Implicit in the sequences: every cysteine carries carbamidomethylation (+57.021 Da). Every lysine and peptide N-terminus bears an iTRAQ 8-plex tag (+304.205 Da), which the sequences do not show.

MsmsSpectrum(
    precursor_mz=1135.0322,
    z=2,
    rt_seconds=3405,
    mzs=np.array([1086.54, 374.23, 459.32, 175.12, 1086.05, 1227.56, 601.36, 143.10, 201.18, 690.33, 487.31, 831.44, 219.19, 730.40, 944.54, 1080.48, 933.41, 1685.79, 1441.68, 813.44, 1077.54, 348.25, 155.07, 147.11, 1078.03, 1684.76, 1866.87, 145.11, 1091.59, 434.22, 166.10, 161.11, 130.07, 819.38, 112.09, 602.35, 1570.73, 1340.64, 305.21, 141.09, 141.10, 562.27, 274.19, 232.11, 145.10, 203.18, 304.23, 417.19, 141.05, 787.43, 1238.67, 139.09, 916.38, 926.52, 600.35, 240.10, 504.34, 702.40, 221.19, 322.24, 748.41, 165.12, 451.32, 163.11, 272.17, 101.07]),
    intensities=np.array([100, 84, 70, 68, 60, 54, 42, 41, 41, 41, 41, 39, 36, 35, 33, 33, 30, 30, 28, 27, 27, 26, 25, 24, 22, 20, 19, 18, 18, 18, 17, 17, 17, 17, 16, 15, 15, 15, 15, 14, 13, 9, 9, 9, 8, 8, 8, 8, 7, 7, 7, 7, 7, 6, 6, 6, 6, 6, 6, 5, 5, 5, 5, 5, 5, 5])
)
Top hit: S(+79.97)LNETIFFNEQQCVR - 99%
Explained intensity: 53% | Bonds covered: 13 of 14 | Observed mass: 2268.050 Da
What each peak is: {"101.07": "imm(Q)", "112.09": "imm(R-NH3)", "175.12": "y1", "274.19": "y2", "305.21": "intact tag", "417.19": "y3-NH3", "434.22": "y3", "487.31": "b2-H3PO4", "562.27": "y4", "601.36": "b3-H3PO4", "690.33": "y5", "730.40": "b4-H3PO4", "819.38": "y6", "831.44": "b5-H3PO4", "916.38": "y7-NH3", "933.41": "y7", "944.54": "b6-H3PO4", "1080.48": "y8", "1086.05": "precursor-H3PO4²⁺", "1086.54": "precursor-H3PO4²⁺ isotope", "1091.59": "b7-H3PO4", "1227.56": "y9", "1238.67": "b8-H3PO4", "1340.64": "y10", "1441.68": "y11", "1570.73": "y12", "1684.76": "y13"}

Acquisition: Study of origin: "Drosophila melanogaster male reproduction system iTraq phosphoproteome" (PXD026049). Sample origin: Drosophila melanogaster. Male reproductive systems (testis, accessory gland, ejaculatory duct and bulb) dissected; proteins extracted, digested, iTRAQ-labelled, phosphopeptides enriched with TiO2; LC-MS/MS on Q Exactive HF. Sample conditions: material: male reproductive system (testis, accessory gland, ejaculatory duct, ejaculatory bulb); extract: TiO2 phosphopeptide enrichment; mixed conditions: Wolbachia wMel-infected and uninfected males, 3 replicates each. For digestion, trypsin was used. Run on Q Exactive HF, fragmented with HCD.